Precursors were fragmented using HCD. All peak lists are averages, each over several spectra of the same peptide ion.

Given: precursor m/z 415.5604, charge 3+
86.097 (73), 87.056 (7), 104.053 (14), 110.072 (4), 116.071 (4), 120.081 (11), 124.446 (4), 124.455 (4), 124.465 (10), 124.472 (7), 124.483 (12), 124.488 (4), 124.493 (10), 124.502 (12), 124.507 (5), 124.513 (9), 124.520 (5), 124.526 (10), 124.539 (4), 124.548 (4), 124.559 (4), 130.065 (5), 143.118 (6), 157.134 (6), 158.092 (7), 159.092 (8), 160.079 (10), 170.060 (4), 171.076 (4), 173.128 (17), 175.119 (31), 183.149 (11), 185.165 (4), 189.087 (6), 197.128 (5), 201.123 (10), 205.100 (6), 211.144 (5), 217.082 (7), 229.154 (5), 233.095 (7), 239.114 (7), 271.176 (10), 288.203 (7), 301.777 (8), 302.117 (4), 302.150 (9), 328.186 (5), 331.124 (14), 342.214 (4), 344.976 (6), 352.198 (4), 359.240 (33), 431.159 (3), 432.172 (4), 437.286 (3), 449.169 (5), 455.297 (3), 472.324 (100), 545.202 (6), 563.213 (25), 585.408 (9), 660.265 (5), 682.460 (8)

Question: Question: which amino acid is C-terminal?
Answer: R, that is, arginine.

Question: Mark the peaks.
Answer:
mz,ion
175.12,y1
288.20,y2
359.24,y3
472.32,y4
585.41,y5
682.46,y6
233.10,b2
449.17,b4
563.21,b5
660.27,b6
158.09,y1-NH3
271.18,y2-NH3
342.21,y3-NH3
455.30,y4-NH3
302.12,b3-H2O
431.16,b4-H2O
545.20,b5-H2O
205.10,a2
171.08,int(TS-H2O)
183.15,int(PL-CO)
189.09,int(TS)
211.14,int(PL)
217.08,int(SE)
331.12,int(SEN)
432.17,int(TSEN)
86.10,imm(L/I)
87.06,imm(N)
104.05,imm(M)

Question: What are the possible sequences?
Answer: MTSENPLLALR
Reliability: 0.99

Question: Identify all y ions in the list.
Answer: y1, y2, y3, y4, y5 and y6.